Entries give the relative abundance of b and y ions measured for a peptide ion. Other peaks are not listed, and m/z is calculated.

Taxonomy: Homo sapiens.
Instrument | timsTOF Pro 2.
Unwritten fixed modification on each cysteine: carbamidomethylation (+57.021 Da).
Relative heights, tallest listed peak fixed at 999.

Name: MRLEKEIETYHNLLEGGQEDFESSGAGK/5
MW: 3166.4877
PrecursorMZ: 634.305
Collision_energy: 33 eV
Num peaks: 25
329.689 376 b5^2
332.193 474 y4
394.210 423 b6^2
419.225 692 y5
450.752 497 b7^2
506.257 999 y6
530.276 246 b4
634.773 279 y13^2
635.299 692 y7
647.329 483 b10^2
658.370 46 b5
715.858 511 b11^2
772.880 916 b12^2
782.368 200 y8
787.413 102 b6
829.422 251 b13^2
885.964 785 b14^2
897.395 218 y9
900.497 321 b7
950.485 307 b15^2
978.996 311 b16^2
1007.507 335 b17^2
1071.536 404 b18^2
1130.587 237 b9
1293.651 102 b10

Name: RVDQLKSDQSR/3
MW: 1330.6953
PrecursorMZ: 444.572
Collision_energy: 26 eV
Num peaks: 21
256.177 47 b2
262.151 46 y2
360.685 74 y6^2
371.204 367 b3
390.210 136 y3
414.240 25 b7^2
471.754 88 b8^2
481.257 53 y8^2
499.262 286 b4
505.237 135 y4
535.783 23 b9^2
579.299 42 b10^2
592.269 999 y5
612.346 163 b5
720.363 388 y6
740.441 29 b6
827.473 26 b7
833.448 40 y7
942.500 24 b8
1076.533 38 y9
1175.601 13 y10

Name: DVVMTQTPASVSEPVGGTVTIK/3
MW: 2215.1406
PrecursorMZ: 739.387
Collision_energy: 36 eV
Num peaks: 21
215.103 177 b2
314.171 171 b3
361.245 171 y3
436.266 556 y9^2
445.212 244 b4
546.259 119 b5
561.361 226 y5
618.382 159 y6
674.318 110 b6
675.404 214 y7
721.398 220 y15^2
774.472 250 y8
775.365 171 b7
871.525 999 y9
943.455 208 b9
1000.567 34 y10
1030.487 192 b10
1087.599 110 y11
1186.668 122 y12
1273.700 156 y13
1441.790 82 y15

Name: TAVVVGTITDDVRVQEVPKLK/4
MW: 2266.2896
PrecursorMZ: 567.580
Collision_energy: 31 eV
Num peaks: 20
260.197 392 y2
272.160 457 b3
371.229 403 b4
388.292 510 y3
470.297 290 b5
485.345 301 y4
548.846 381 y9^2
584.413 295 y5
598.380 440 y10^2
628.366 97 b7
655.893 387 y11^2
713.407 999 y12^2
713.456 107 y6
713.899 370 b14^2
763.930 392 y13^2
820.473 682 y14^2
870.996 510 y15^2
899.507 317 y16^2
949.041 247 y17^2
1310.779 166 y11

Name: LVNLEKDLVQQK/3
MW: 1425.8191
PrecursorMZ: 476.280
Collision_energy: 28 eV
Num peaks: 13
275.171 612 y2
327.203 370 b3
403.230 193 y3
502.298 395 y4
550.819 758 y9^2
607.841 886 y10^2
615.382 919 y5
657.375 370 y11^2
730.409 999 y6
812.451 314 b7
858.504 72 y7
987.547 467 y8
1100.631 72 y9